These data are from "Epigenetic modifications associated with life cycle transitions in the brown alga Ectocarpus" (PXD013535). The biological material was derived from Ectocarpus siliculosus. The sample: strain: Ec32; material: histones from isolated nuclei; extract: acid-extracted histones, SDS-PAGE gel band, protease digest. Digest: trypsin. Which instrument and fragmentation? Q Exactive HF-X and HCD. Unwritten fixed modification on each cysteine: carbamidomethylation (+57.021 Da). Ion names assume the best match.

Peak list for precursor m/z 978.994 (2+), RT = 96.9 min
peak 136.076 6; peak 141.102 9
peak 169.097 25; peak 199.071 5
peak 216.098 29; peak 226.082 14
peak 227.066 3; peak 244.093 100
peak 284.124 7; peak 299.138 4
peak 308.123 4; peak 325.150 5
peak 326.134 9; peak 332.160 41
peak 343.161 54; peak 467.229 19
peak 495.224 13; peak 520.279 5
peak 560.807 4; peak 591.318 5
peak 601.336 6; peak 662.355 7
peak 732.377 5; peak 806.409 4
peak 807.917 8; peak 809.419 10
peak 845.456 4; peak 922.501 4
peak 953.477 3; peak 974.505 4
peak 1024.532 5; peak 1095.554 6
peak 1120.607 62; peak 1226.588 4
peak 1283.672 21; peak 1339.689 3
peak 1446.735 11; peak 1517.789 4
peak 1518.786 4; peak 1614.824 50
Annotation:
- 520.279: y4
- 591.318: y5 +A
- 662.355: y6 +A
- 809.419: y7 +F
- 922.501: y8 +L
- 1120.607: y10 +PT
- 560.807: y10²⁺
- 1283.672: y11 +Y
- 1446.735: y12 +Y
- 1614.824: y14 +PA
- 807.917: y14²⁺
- 244.093: b2 +NE
- 343.161: b3 +V
- 226.082: b2-H2O
- 227.066: b2-NH3
- 325.150: b3-H2O
- 326.134: b3-NH3
- 216.098: a2
- 141.102: int(PA-CO)
- 169.097: int(PA)
- 332.160: int(PAY)
- 495.224: int(PAYY)
- 601.336: int(PTLFAA)
- 136.076: Y immonium
Assignment: NEVPAYYPTLFAAMLEK
ID confidence: high, 99%
Other possibilities: none
Mods: none; Elemental formula: C92H137N19O26S; Calculated mass: 1955.9703 Da; Intensity explained: 85%; Source protein: 60S acidic ribosomal protein P1 (Esi_0039_0064, D7FZX8); Organism: Ectocarpus siliculosus; Observed mass: 1955.973 Da; Order taken from the database: N1-E2, P4-A5, P8-T9, M14-K17